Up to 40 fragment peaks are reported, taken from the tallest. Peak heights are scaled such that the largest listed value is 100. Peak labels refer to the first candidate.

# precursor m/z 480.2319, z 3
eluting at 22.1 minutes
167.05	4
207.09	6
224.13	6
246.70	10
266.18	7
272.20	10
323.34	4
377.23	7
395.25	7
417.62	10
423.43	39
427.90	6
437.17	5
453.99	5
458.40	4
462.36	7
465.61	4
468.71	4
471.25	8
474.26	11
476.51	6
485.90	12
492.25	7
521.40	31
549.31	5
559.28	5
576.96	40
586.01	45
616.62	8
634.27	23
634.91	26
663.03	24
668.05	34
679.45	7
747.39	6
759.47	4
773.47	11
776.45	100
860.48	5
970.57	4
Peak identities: 437.17 is y3, 679.45 is y6, 776.45 is y7, 970.57 is y8, 485.90 is y8(2+), 521.40 is y9(2+), 586.01 is y10(2+), 634.27 is y11(2+), 423.43 is y11(3+), 663.03 is y12(2+), 576.96 is y10-18(2+), 323.34 is b6-18(2+), 417.62 is y11-18(3+) or y11-17(3+), 474.26 is precursor-18(3+)
Candidate: NGPEAH(cam)PGANYVR (confidence 75%)
Measured neutral mass: 1437.674 Da

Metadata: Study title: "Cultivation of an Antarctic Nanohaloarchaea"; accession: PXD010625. Sample details: run type: fraction series; organism: Candidatus Nanohaloarchaeum antarcticus with Halorubrum lacusprofundi (enrichment co-culture); material: cells (whole cell protein extract); extract: SDS-PAGE gel slice, in-gel trypsin digest; fraction: gel slice 95-175 kDa. The proteins underwent trypsin digestion. Analysis was carried out on Orbitrap Fusion Lumos. The fragment scans are low resolution (about ±0.5 m/z).